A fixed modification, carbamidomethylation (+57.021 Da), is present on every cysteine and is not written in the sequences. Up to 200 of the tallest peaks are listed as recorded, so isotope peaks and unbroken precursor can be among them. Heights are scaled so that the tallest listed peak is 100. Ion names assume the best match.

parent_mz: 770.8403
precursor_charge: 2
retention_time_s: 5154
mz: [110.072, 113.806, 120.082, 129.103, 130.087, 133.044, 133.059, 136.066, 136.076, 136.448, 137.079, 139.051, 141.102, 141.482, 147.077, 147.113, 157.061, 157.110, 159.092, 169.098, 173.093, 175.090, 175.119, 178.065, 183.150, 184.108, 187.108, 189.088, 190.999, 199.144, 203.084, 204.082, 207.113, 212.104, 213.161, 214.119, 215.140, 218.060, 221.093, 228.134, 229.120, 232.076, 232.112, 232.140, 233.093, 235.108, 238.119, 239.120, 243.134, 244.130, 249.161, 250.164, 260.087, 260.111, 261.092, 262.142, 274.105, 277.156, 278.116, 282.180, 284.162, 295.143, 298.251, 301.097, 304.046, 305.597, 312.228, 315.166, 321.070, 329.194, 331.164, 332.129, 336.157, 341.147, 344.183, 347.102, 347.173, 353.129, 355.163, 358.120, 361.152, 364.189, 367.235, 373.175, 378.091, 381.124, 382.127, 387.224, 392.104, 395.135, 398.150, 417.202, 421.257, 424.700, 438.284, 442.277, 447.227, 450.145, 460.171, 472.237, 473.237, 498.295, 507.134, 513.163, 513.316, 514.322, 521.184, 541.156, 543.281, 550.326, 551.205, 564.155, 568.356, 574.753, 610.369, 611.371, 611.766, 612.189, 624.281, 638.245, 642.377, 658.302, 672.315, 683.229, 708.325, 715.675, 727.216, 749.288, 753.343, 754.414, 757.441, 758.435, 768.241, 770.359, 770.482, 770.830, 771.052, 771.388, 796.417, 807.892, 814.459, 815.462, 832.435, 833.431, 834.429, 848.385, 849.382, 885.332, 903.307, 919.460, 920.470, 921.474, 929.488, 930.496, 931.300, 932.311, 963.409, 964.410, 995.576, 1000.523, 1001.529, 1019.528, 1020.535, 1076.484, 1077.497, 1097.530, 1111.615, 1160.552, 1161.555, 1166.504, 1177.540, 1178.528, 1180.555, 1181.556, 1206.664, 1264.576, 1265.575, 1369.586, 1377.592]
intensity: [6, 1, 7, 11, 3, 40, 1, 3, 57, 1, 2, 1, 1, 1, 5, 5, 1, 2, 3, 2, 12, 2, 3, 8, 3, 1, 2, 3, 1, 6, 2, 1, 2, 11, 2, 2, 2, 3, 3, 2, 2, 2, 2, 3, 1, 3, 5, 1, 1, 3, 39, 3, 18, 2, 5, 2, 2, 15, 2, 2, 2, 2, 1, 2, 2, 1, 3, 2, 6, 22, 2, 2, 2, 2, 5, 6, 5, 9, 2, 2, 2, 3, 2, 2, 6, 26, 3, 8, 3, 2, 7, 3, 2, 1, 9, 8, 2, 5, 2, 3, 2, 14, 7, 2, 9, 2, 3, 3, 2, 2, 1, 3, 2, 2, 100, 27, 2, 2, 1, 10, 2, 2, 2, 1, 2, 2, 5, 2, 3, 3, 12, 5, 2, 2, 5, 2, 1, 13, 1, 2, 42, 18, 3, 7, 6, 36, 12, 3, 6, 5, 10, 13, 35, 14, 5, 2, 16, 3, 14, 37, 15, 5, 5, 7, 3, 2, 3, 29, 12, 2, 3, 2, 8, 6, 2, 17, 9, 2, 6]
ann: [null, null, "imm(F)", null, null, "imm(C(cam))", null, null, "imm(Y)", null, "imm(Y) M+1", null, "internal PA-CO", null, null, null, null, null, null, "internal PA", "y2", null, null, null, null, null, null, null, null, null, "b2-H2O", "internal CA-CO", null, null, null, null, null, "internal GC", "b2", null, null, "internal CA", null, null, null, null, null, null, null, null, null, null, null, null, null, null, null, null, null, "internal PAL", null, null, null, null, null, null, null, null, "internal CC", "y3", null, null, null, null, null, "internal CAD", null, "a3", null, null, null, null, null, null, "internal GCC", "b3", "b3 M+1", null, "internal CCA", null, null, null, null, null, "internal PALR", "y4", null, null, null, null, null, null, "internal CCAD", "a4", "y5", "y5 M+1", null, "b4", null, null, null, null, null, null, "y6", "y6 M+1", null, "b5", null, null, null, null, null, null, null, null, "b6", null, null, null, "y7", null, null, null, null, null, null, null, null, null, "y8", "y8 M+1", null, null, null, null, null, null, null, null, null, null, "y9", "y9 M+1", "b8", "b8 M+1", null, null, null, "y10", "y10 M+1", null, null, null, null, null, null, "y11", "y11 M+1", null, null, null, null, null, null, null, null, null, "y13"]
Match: YGCCADGFPALRPG
Reliability: secure, 99%
Elemental formula: C66H97N19O20S2
Theoretical neutral mass: 1539.6599 Da
Mass error: +4.0 ppm
Bonds covered: 12 of 13
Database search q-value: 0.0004
Protein: ShKT domain-containing protein (NEMVEDRAFT_v1g240969, A7RVH8)
Residues: 152-165
Observed mass: 1539.666 Da
Cleavage: one end was not made by the enzyme
Order not fixed by the main ion series: P13-G14

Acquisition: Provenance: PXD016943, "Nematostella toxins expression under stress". Sample: Nematostella vectensis. Sample conditions: material: whole polyps (3 females pooled); strain: North Carolina population; treatment: control (20 °C, normal conditions). Enzyme used for proteolysis: trypsin. MS instrument: Q Exactive | fragmentation: HCD.